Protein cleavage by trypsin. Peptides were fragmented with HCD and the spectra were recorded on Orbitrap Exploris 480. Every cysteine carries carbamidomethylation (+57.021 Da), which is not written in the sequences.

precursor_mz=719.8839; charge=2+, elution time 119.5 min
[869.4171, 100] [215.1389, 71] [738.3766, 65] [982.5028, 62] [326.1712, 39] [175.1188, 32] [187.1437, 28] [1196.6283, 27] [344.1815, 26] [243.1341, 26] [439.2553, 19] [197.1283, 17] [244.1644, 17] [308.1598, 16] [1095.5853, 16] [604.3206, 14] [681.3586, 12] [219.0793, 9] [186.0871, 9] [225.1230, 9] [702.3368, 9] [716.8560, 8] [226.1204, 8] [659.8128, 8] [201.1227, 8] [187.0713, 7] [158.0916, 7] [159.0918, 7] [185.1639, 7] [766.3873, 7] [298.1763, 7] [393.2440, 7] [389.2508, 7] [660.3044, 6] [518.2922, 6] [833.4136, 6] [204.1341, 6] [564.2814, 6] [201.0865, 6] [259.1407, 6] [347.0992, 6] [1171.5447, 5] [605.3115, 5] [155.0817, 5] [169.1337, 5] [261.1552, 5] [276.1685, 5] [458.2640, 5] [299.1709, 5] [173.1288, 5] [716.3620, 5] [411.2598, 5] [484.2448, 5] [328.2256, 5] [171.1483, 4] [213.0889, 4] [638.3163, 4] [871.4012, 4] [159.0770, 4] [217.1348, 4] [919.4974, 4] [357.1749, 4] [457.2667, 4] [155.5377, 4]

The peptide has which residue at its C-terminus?
Arginine, symbol R.

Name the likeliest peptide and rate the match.
  EITLLMGYEITR (firm)

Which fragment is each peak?
y1 = 175.1188 | y2 = 276.1685 | y3 = 389.2508 | y4 = 518.2922 | y5 = 681.3586 | y6 = 738.3766 | y7 = 869.4171 | y8 = 982.5028 | y9 = 1095.5853 | y10 = 1196.6283 | b2 = 243.1341 | b3 = 344.1815 | b4 = 457.2667 | y1-NH3 = 158.0916 | y2-NH3 = 259.1407 | b2-H2O = 225.1230 | b3-H2O = 326.1712 | b4-H2O = 439.2553 | a2 = 215.1389 | internal ITL = 328.2256

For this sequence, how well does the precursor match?
The deviation from the calculated m/z of 719.8842 is -0.4 ppm.

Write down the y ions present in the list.
y1, y2, y3, y4, y5, y6, y7, y8, y9 and y10.